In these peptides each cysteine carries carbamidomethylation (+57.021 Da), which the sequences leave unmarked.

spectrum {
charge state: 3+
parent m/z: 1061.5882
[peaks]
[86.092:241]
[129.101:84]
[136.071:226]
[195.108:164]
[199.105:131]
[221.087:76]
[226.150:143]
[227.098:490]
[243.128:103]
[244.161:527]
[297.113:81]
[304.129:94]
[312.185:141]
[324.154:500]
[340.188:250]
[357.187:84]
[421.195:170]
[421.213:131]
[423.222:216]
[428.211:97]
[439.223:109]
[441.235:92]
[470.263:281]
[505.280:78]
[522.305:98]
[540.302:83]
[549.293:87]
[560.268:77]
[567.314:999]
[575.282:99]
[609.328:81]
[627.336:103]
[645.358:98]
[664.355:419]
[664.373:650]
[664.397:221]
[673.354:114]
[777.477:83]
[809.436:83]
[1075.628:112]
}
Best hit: YGLPEITVSSLSLYTGAILEANLLPPPEPK (0.60)
Measured neutral mass: 3181.743 Da
Peak labels:
  567.314 y5
  664.373 y6
  324.154 internal PPE
  470.263 y4
  340.188 internal LPE
  673.354 b6
  1075.628 y10
  627.336 internal PEITVS
  645.358 a6
  441.235 internal PEIT
  549.293 y5-H2O
  540.302 internal PEITV
  560.268 b5

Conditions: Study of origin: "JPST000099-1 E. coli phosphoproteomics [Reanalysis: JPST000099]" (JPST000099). The specimen is from Escherichia coli. Sample details: extract: phosphopeptide enrichment. The protease here was trypsin. Data were collected on TripleTOF 5600.